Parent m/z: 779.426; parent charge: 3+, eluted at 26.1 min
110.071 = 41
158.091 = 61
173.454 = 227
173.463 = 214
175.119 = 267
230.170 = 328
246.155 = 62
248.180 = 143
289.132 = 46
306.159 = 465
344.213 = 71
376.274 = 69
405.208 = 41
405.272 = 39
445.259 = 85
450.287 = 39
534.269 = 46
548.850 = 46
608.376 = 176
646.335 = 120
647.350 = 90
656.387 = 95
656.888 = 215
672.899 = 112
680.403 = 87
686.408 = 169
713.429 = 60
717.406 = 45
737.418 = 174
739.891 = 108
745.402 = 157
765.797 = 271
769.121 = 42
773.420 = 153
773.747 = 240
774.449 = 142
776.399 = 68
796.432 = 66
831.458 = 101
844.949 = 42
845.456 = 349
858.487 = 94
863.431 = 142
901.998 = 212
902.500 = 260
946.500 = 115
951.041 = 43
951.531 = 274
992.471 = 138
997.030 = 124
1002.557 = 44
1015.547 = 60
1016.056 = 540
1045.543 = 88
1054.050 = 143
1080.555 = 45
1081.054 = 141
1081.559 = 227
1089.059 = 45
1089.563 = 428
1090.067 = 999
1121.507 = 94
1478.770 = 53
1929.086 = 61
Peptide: (+229.16)-NTSNVIK(+229.16)EESELVEMR (0.99)
Matched intensity: 54%
Cleavages seen: 14 of 15
Species: Homo sapiens
Neutral mass: 2335.256 Da
Order taken from the database: S3-N4
Labelled peaks: 1016.056 = b14++, 306.159 = y2, 845.456 = b11++, 230.170 = tag ion, 951.531 = b13++, 175.119 = y1, 902.500 = b12++ isotope, 773.747 = parent-NH3+++, 901.998 = b12++, 608.376 = b7++, 737.418 = b9++, 745.402 = b5, 773.420 = parent-H2O+++, 863.431 = y7, 992.471 = y8, 997.030 = y15++, 646.335 = b4, 946.500 = y14++, 672.899 = b8++, 739.891 = y10++, 858.487 = b6, 1121.507 = y9, 647.350 = y5, 445.259 = b2, 344.213 = b1, 776.399 = y6, 796.432 = y11++, 158.091 = y1-NH3, 1478.770 = y10, 289.132 = y2-NH3, 534.269 = y4, 717.406 = a5

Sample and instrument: Sample: Homo sapiens. Sample conditions: material: sperm from semen; clinical group: normal. Digestion of the proteins employed trypsin. Peptides were fragmented with HCD and the spectra were recorded on Orbitrap Fusion.